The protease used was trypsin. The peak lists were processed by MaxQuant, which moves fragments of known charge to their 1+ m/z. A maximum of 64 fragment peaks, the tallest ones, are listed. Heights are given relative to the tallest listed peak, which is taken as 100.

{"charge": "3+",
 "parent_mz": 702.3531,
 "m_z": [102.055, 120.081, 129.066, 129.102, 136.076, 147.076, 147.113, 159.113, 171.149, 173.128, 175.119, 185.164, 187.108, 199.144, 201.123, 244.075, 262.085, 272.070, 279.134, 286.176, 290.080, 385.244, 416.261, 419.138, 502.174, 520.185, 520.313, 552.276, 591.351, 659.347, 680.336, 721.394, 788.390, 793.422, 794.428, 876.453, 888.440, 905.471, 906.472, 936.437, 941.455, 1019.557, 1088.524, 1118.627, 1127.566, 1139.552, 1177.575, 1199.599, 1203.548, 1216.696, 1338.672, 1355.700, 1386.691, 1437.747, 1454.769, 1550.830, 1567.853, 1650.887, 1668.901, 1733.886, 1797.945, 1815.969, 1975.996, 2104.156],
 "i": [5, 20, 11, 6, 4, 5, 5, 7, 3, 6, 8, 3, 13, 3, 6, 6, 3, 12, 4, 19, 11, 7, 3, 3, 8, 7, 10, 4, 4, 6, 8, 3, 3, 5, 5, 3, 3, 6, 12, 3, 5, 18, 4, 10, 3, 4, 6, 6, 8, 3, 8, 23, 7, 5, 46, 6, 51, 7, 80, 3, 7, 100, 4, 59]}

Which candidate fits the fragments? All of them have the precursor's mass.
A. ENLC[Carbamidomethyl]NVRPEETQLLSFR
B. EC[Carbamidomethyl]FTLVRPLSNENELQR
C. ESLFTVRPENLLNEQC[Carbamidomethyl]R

Candidate B. Series b and y, matched ions: 2 for A, 12 for B and 3 for C.

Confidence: 99%
Peak assignments: y15 = 1815.969 | y14 = 1668.901 | y13 = 1567.853 | y12 = 1454.769 | y11 = 1355.700 | immonium F = 120.081 | b2-H2O = 272.070 | b2 = 290.080 | y1 = 175.119 | y11-NH3 = 1338.672 | y15-H2O = 1797.945 | y14-H2O = 1650.887 | b4-H2O = 520.185 | int(LS-CO) = 173.128 | y5 = 659.347 | y10 = 1199.599 | int(LS) = 201.123 | y13-NH3 = 1550.830 | a1 = 102.055 | y12-NH3 = 1437.747 | y16 = 1975.996 | b3-H2O = 419.138 | b7-H2O = 888.440 | a2 = 262.085 | y3 = 416.261 | y6 = 788.390